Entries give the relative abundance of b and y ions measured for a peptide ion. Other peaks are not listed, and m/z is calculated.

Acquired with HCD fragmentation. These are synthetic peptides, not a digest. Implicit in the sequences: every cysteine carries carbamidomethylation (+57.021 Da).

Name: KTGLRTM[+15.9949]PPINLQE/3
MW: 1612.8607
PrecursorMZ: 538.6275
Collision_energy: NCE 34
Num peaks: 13
148.060 31 y1
230.150 1 b2
276.119 9 y2
402.723 17 b7²⁺
451.250 20 b8²⁺
499.776 19 b9²⁺
556.318 43 b10²⁺
613.340 100 b11²⁺
669.882 21 b12²⁺
733.911 3 b13²⁺
804.440 8 b7
1111.629 1 b10
1225.672 1 b11

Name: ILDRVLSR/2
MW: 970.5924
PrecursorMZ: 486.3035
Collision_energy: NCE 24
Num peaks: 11
175.119 31 y1
227.175 12 b2
262.151 6 y2
315.706 100 y5²⁺
373.219 8 y6²⁺
375.235 6 y3
429.761 5 y7²⁺
474.303 11 y4
498.303 6 b4
710.456 8 b6
797.488 24 b7

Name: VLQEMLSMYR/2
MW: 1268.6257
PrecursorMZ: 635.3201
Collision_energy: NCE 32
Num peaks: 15
175.119 15 y1
213.160 32 b2
338.182 12 y2
341.218 16 b3
400.693 2 y6²⁺
469.223 17 y3
470.261 8 b4
529.244 2 y8²⁺
556.255 73 y4
601.301 3 b5
669.339 54 y5
800.379 59 y6
929.422 100 y7
1057.480 86 y8
1170.565 10 y9